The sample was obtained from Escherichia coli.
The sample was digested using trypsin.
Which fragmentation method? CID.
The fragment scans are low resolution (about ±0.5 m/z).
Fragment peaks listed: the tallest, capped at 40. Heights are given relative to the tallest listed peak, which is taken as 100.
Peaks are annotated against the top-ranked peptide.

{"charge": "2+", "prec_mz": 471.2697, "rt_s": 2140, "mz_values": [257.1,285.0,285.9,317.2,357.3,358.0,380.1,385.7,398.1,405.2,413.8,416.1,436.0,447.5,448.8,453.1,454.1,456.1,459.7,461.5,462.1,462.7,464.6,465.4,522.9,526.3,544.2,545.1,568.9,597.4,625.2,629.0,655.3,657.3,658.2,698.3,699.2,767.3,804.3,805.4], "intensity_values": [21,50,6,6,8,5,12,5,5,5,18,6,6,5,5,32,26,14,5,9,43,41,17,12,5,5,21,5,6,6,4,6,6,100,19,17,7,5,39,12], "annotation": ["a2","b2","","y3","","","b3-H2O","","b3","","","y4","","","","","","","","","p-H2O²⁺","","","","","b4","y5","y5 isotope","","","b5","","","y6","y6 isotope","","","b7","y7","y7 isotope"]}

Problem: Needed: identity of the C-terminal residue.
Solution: R (arginine).

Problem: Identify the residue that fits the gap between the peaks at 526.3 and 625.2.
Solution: Gap: 98.9 | Match: valine (V) | Residue mass: 99.1

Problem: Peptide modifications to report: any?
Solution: None to report.

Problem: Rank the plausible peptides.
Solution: HFLQVAAR
Match confidence: very strong, 99%